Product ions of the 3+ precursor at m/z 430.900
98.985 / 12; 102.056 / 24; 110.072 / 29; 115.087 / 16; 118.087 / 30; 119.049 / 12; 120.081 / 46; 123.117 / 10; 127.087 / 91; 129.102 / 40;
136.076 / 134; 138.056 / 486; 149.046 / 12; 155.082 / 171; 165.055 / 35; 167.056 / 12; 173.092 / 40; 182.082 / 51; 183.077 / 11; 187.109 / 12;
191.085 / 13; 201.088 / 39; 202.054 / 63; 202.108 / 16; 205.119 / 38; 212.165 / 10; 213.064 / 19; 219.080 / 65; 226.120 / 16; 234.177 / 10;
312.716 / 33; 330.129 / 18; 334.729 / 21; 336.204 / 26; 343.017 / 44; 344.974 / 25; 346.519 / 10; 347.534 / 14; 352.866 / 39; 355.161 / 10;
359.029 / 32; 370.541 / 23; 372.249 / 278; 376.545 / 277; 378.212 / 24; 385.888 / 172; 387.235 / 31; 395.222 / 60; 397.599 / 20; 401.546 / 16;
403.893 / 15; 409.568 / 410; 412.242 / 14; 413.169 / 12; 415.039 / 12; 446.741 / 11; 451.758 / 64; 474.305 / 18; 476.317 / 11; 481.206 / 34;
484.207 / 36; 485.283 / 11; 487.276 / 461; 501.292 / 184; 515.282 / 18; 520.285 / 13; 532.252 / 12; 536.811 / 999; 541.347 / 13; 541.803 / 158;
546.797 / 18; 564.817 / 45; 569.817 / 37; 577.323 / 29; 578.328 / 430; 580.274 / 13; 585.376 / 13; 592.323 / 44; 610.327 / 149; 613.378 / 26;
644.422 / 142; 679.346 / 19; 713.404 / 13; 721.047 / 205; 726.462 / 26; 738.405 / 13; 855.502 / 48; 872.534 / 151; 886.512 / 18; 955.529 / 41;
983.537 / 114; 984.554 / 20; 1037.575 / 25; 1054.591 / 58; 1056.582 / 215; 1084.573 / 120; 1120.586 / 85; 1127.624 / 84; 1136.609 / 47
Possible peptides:
  AM(+15.99)AEEIRRLSV | 0.99
Modifications: oxidation on M2; Molecular formula: C53H95N17O18S; Intensity explained: 42%; Backbone bonds with an ion: 8 of 10; Protein's organism: Homo sapiens
Identified fragments: 118.087 [y1], 205.119 [y2], 474.305 [y4], 372.249 [y6++], 872.534 [y7], 501.292 [y8++], 536.811 [y9++], 610.327 [y10++], 219.080 [b2], 187.109 [y2-H2O], 613.378 [y5-NH3], 726.462 [y6-NH3], 855.502 [y7-NH3], 984.554 [y8-NH3], 578.328 [y10-CH4SO++], 155.082 [b2-CH4SO], 226.120 [b3-CH4SO], 355.161 [b4-CH4SO], 484.207 [b5-CH4SO], 191.085 [a2], 409.568 [precursor-CH4SO+++], 330.129 [internal-AEE], 102.056 [imm E]

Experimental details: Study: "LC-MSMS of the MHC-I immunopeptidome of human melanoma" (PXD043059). The sample material stems from Homo sapiens. Experimental condition: extract: MHC class I immunoprecipitated peptides. A protease was not used on the sample before the peptides were measured. Instrument = orbitrap.